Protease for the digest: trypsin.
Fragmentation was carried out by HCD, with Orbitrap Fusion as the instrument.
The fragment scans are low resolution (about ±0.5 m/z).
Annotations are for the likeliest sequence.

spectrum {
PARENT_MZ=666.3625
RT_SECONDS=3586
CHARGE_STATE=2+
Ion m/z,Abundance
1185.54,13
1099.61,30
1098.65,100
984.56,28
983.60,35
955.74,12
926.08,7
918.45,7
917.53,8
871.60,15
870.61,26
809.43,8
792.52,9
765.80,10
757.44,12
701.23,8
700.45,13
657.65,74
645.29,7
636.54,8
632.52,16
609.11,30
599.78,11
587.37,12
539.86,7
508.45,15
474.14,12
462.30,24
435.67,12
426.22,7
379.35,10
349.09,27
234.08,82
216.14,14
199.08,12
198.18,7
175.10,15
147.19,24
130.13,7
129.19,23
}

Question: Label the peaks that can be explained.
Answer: y1-H2O at 129.19; y1 at 147.19; a2 at 175.10; y2-H2O at 216.14; y2 at 234.08; y3 at 349.09; b7++ at 379.35; y4 at 462.30; b4 at 474.14; b5 at 587.37; y11++ at 609.11; y6 at 632.52; p-H2O++ at 657.65; b6 at 700.45; b7 at 757.44; b8 at 870.61; b8 13C at 871.60; b9 at 983.60; b9 13C at 984.56; b10 at 1098.65; b10 13C at 1099.61; b11 at 1185.54

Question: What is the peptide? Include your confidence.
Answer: DSDRIIGLLDSK
Confidence: 0.99

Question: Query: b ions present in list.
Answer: b4, b5, b6, b7, b8, b9, b10 and b11.

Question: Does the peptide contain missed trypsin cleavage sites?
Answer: Missed sites: 1, after R4.